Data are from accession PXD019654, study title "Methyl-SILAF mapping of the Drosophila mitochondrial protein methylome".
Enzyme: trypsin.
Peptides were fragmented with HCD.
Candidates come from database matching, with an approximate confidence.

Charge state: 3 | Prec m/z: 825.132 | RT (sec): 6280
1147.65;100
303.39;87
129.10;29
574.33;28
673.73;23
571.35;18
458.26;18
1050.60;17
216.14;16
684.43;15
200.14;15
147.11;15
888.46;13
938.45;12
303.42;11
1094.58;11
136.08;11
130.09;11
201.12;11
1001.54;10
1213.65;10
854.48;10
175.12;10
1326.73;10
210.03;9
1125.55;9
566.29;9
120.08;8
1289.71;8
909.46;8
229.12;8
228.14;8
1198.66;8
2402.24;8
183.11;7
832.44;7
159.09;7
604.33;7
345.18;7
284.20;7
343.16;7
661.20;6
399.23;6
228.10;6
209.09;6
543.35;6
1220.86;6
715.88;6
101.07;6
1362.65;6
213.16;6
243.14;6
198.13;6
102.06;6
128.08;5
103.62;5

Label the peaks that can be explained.
147.11 -> y1+ +K, 604.33 -> y5+, 854.48 -> y7+ +HI, 1050.60 -> y9+ +PV, 1147.65 -> y10+ +P, 574.33 -> y10++, 216.14 -> b2+ +SK, 345.18 -> b3+ +E, 458.26 -> b4+ +I, 571.35 -> b5+ +I, 684.43 -> b6+ +I, 1213.65 -> b12+, 1326.73 -> b13+ +I, 129.10 -> y1-H2O+, 130.09 -> y1-NH3+, 198.13 -> b2-H2O+, 543.35 -> a5+, 102.06 -> imm E

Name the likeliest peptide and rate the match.
SKEIIITAGGENIPPVHIENTIK
How sure: 99%

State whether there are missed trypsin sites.
1, after K2.

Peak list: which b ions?
b2, b3, b4, b5, b6, b12 and b13.

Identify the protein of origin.
Very long-chain-fatty-acid--CoA ligase bubblegum (bgm, Q9V3S9), residues 511 to 533.